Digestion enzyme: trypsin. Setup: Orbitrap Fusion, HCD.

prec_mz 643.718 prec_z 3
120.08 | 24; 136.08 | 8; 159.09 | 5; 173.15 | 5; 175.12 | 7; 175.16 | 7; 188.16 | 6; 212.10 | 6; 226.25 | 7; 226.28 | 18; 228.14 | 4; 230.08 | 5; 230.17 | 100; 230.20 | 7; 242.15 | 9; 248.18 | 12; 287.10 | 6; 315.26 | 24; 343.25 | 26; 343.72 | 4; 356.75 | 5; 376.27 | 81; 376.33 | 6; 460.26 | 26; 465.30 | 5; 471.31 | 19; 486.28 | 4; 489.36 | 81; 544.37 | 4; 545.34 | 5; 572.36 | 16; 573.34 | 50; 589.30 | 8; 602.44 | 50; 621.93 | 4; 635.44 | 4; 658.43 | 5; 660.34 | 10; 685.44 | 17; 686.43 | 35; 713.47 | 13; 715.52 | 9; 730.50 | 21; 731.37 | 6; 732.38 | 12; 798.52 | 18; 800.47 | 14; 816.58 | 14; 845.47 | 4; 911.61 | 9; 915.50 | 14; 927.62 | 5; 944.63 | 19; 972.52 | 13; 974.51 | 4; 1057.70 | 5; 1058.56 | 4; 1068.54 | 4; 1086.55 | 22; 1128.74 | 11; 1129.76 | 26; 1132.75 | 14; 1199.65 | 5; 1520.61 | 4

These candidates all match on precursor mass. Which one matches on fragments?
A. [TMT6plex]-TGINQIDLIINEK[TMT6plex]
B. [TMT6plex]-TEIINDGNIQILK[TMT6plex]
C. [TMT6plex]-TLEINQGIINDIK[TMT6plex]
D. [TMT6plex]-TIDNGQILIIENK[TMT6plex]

[TMT6plex]-TEIINDGNIQILK[TMT6plex] (B). b and y ion matches: 1 for A, 12 for B, 5 for C and 1 for D.

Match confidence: almost certain
Marked peaks:
230.17: cleaved tag
376.27: y1
489.36: y2
573.34: b3
602.44: y3
686.43: b4
460.26: b2
1086.55: b8
730.50: y4
915.50: b6
800.47: b5
713.47: y4-NH3
972.52: b7
242.15: internal IQ
287.10: internal NDG
658.43: a4
230.08: internal ND
545.34: a3
1199.65: b9
1068.54: b8-H2O
228.14: internal IN